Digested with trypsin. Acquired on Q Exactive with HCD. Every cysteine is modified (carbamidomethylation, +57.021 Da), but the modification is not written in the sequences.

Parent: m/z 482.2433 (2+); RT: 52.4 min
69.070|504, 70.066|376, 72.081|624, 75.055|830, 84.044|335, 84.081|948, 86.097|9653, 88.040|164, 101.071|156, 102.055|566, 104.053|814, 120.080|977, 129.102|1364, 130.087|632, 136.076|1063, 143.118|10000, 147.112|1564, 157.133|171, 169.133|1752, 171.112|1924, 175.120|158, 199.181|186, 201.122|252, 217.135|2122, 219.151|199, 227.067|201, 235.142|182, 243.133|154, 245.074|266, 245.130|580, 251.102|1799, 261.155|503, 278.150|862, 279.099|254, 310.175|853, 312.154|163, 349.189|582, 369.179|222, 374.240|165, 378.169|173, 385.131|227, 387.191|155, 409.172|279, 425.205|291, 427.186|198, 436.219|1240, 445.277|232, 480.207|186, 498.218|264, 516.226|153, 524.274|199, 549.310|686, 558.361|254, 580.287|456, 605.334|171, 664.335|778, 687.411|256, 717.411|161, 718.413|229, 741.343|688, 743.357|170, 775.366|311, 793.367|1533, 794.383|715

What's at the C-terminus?
That is lysine (K).

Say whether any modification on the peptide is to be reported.
Nope.

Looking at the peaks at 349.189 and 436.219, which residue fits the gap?
With a residue mass of 87.032, serine (S) matches the gap of 87.030.

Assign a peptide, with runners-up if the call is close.
GIEDISAMK
Assignment confidence: almost certain
Other possibilities: -

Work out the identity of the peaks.
143.118 is a2, 86.097 is immonium L/I, 171.112 is b2, 147.112 is y1, 793.367 is y7, 129.102 is y1-H2O, 436.219 is y4, 84.081 is immonium K-NH3, 278.150 is y2, 104.053 is immonium M, 664.335 is y6, 549.310 is y5, 130.087 is y1-NH3, 349.189 is y3, 102.055 is immonium E, 84.044 is immonium E-H2O, 775.366 is y7-H2O, 245.074 is internal ED, 201.122 is internal IS, 227.067 is internal ED-H2O, 88.040 is immonium D, 243.133 is internal IE